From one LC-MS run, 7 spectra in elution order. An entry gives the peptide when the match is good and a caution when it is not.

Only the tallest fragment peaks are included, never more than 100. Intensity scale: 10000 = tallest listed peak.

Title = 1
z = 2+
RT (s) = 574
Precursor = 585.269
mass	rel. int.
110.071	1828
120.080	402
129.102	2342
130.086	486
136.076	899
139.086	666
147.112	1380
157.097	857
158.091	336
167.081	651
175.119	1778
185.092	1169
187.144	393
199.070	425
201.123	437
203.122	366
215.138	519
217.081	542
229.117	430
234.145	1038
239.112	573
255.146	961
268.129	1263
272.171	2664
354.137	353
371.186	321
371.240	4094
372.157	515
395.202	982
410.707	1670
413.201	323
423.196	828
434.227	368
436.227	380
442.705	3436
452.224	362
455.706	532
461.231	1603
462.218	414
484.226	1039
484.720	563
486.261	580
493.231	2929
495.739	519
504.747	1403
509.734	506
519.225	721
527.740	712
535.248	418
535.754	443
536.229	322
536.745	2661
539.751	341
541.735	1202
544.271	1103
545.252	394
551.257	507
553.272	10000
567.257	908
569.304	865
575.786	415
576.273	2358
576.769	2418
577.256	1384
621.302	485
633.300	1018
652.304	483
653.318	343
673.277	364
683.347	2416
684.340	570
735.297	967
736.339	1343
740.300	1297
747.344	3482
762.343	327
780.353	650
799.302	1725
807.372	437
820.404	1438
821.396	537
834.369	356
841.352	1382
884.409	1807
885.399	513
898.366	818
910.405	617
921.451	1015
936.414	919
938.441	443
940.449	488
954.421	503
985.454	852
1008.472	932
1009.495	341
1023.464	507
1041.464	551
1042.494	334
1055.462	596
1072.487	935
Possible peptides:
* PSTHNM(ox)DVPR - high
Fragment ions: prec-64(2+) = 553.272 | y3 = 371.240 | y6 = 747.344 | y7(2+) = 442.705 | y8(2+) = 493.231 | y2 = 272.171 | y9(2+) = 536.745 | y6-64 = 683.347 | prec-18(2+) = 576.273 | Imm-H = 110.071 | y7 = 884.409 | y1 = 175.119 | b7 = 799.302 | y7-64(2+) = 410.707 | y8-64(2+) = 461.231 | y7-64 = 820.404 | y9-64(2+) = 504.747 | b3-18 = 268.129 | b2 = 185.092 | y8-18(2+) = 484.226 | y5 = 633.300 | y8-64 = 921.451 | a4 = 395.202 | y2-17 = 255.146 | y9 = 1072.487 | y5-64 = 569.304 | a2 = 157.097 | y8 = 985.454 | b4 = 423.196 | b8 = 898.366 | b5-18 = 519.225 | y9-18(2+) = 527.740 | b2-18 = 167.081 | y9-17 = 1055.462 | y4 = 486.261 | int TH = 239.112 | y8-17(2+) = 484.720 | b8-64 = 834.369 | y1-17 = 158.091

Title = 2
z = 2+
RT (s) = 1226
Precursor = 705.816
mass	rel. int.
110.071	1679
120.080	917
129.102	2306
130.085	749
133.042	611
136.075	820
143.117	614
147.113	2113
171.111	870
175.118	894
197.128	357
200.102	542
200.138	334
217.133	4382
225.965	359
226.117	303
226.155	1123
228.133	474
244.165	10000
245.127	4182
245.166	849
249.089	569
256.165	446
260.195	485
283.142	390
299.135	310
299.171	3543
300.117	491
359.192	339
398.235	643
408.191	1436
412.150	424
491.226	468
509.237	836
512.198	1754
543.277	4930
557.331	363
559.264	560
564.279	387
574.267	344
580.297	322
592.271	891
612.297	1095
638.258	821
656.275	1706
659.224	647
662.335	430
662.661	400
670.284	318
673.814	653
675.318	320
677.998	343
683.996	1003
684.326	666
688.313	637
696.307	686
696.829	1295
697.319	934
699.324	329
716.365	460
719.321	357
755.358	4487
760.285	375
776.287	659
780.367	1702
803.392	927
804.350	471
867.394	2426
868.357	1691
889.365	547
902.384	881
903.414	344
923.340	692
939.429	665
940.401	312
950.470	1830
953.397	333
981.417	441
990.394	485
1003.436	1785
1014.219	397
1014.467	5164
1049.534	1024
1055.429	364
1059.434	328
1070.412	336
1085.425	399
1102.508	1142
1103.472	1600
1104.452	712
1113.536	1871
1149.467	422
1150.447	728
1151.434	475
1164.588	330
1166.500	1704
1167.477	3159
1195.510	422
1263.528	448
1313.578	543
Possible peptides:
* PFYTM(ox)PDPSDPK - very high
Fragment ions: y2 = 244.165 | y5 = 543.277 | y7 = 755.358 | a2 = 217.133 | b2 = 245.127 | b10 = 1167.477 | y1-18 = 129.102 | y1 = 147.113 | y9 = 1003.436 | int PDPSD = 512.198 | b5 = 656.275 | y10 = 1166.500 | b7 = 868.357 | b10-64 = 1103.472 | b3 = 408.191 | y10-64 = 1102.508 | y2-18 = 226.155 | Imm-F = 120.080 | y8 = 902.384 | b4 = 509.237 | b5-18 = 638.258 | Imm-Y = 136.075 | y1-17 = 130.085 | prec-64(2+) = 673.814 | int TM(ox) = 249.089 | y11 = 1313.578 | int DPS = 300.117 | b7-64 = 804.350 | b4-18 = 491.226 | int YTM(ox) = 412.150 | b10-18 = 1149.467 | y3 = 359.192

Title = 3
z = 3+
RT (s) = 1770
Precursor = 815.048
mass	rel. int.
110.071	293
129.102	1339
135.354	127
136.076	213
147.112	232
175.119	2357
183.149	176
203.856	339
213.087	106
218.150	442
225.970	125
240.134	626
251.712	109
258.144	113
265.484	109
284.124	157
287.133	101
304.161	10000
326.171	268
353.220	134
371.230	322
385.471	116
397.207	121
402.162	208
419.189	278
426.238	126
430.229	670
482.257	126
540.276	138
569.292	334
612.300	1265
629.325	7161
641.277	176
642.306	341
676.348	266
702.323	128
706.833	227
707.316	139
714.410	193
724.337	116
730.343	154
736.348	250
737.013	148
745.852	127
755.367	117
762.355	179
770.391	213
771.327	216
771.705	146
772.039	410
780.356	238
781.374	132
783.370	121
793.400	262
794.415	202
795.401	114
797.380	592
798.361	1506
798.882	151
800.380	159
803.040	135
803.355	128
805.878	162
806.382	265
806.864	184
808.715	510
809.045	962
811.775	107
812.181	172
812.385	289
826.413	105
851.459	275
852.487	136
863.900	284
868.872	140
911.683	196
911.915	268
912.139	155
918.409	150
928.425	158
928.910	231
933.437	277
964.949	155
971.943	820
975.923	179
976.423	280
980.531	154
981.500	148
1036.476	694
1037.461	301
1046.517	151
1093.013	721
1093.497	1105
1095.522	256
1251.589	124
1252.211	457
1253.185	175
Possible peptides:
* EKLESEMEDAYHEHQANLLR at M+1 - very high
Fragment ions: y1 = 175.119 | prec-17(3+) = 809.045 | y16(2+) = 971.943 | y18(2+) = 1093.013 | y17(2+) = 1036.476 | b2-18 = 240.134 | prec-18(3+) = 808.715 | y19(3+) iso1 = 772.039 | b5-18 = 569.292 | b3 = 371.230 | Imm-H = 110.071 | y14(2+) = 863.900 | b8 = 976.423 | y11(2+) = 676.348 | Imm-Y = 136.076 | y15(2+) = 928.425 | y8 = 980.531 | y19(3+) = 771.705 | b3-18 = 353.220 | b4-18 = 482.257 | y7(2+) = 426.238 | b2 = 258.144

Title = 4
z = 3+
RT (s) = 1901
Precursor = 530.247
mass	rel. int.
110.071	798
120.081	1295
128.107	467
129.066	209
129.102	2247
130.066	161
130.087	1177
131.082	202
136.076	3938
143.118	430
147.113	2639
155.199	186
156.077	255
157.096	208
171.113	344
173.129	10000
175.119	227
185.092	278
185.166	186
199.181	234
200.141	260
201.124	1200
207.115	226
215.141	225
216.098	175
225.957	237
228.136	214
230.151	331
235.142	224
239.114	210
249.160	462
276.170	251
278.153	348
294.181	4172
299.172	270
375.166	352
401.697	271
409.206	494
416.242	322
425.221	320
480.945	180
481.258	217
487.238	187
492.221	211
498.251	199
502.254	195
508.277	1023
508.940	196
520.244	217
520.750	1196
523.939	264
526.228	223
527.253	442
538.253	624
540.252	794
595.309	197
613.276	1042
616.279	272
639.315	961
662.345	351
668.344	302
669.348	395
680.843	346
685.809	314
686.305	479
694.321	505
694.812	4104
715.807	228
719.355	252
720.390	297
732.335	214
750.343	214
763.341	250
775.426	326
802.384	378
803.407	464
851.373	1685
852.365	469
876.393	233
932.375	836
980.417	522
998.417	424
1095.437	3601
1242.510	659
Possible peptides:
* SIYGDRFPDEN(deam)FK - very high
Fragment ions: a2 = 173.129 | y2 = 294.181 | y11(2+) = 694.812 | Imm-Y = 136.076 | y1 = 147.113 | y1-18 = 129.102 | Imm-F = 120.081 | b2 = 201.124 | y1-17 = 130.087 | y10(2+) = 613.276 | y4 = 538.253 | y3 = 409.206 | y11-17(2+) = 686.305 | y8(2+) = 527.253 | y11-18(2+) = 685.809 | y2-18 = 276.170 | y4-18 = 520.244 | y6 = 750.343 | int YGDR = 492.221

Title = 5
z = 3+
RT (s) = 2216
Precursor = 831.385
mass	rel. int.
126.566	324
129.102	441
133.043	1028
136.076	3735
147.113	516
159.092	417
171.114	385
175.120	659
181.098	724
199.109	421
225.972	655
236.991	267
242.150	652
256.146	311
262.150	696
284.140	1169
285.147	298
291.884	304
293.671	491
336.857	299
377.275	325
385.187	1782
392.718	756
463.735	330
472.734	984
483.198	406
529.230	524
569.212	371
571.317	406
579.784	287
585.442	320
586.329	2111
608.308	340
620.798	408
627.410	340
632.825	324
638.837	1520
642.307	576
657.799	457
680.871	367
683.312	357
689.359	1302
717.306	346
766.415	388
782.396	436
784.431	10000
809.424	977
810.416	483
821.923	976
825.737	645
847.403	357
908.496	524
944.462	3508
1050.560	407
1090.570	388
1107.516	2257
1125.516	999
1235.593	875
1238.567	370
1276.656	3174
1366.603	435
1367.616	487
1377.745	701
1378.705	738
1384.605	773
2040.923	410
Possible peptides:
* LQDGDLGPNTGGMGAYC(cam)PTPQVSR at M+1 - high
Fragment ions: y7 = 784.431 | Imm-Y = 136.076 | y8 = 944.462 | y9 = 1107.516 | y5 = 586.329 | Imm-C(cam) = 133.043 | b12 = 1125.516 | y8(2+) = 472.734 | y11 = 1235.593 | b15 = 1384.605 | y7(2+) = 392.718 | int PT-18 = 181.098 | y2 = 262.150 | y1 = 175.120 | b2 = 242.150 | b6 = 642.307 | b5 = 529.230 | y5(2+) = 293.671 | y12 iso1 = 1367.616 | y12 = 1366.603 | int PT = 199.109 | y7-18 = 766.415 | int LG = 171.114 | b13-18 = 1238.567 | y8-18(2+) = 463.735

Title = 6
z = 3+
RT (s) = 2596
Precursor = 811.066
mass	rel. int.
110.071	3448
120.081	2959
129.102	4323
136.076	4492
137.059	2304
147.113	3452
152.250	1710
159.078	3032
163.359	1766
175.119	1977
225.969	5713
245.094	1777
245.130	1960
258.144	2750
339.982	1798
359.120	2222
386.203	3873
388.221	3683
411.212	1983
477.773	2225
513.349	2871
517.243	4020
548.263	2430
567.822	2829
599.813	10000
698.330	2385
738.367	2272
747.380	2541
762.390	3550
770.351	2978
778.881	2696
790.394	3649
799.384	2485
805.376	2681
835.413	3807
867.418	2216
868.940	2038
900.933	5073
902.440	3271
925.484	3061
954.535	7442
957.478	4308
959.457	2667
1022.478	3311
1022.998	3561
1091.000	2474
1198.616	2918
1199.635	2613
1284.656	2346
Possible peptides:
* TGVQMIMIQDDPM(ox)PTGADKPLR at M+1 - high
Fragment ions: y11(2+) = 599.813 | y9 = 954.535 | y16(2+) = 900.933 | y17(2+) = 957.478 | b5 = 517.243 | b4 = 386.203 | y15(2+) = 835.413 | y18(2+) = 1022.998 | b2 = 159.078 | y14-17(2+) = 770.351 | y11 = 1198.616 | y4 = 513.349 | b3 = 258.144 | y14(2+) = 778.881 | y9(2+) = 477.773 | int QDD = 359.120 | y16-64(2+) = 868.940 | y1 = 175.119 | int MI = 245.130 | int PM(ox) = 245.094

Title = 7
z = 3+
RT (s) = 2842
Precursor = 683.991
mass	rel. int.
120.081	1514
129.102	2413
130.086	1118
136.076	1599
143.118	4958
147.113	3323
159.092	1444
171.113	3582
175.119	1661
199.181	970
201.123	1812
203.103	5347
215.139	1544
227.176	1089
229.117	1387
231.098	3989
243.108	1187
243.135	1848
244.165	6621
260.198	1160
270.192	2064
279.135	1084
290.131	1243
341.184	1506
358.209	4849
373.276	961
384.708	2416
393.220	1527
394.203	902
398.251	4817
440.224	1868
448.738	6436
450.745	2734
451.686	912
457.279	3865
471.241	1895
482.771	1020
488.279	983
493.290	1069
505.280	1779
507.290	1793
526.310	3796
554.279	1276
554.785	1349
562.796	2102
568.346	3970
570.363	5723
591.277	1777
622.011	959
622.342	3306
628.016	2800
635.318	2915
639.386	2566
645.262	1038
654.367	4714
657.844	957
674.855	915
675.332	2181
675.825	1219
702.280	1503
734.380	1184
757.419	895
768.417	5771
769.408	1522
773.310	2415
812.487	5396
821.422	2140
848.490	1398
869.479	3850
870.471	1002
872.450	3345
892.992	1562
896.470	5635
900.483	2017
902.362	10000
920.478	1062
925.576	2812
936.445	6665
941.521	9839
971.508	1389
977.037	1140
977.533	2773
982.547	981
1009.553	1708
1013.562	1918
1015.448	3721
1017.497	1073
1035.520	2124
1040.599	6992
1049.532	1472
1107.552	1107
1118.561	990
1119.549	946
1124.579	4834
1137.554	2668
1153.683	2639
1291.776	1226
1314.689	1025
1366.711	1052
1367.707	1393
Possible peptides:
* GH(cam)YTEGAELVDSVM(ox)DVVR - low
* (cam)-GHYTEGAELVDSVM(ox)DVVR - very low
* GHYTE(cam)GAELVDSVM(ox)DVVR - very low
Fragment ions (best match): b8 = 902.362 | y8 = 936.445 | b9 = 1015.448 | y8-64 = 872.450 | y5 = 635.318 | b7 = 773.310 | y7 = 821.422 | y9 = 1035.520 | y1 = 175.119 | Imm-Y = 136.076 | b6 = 702.280 | y6 = 734.380 | y9-18 = 1017.497 | b5 = 645.262 | y4 = 488.279 | y12(2+) = 674.855 | b8(2+) = 451.686 | y7-64 = 757.419

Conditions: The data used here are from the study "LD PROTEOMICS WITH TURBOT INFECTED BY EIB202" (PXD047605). The origin of the sample is Scophthalmus maximus. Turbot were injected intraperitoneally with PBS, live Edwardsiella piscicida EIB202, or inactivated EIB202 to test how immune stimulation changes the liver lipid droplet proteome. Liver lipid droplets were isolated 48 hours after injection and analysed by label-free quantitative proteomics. The sample: material: liver lipid droplets; time: 48 hours post-injection; treatment: PBS injection (control). The proteins had been digested by trypsin. Run on Q Exactive HF, fragmented with HCD.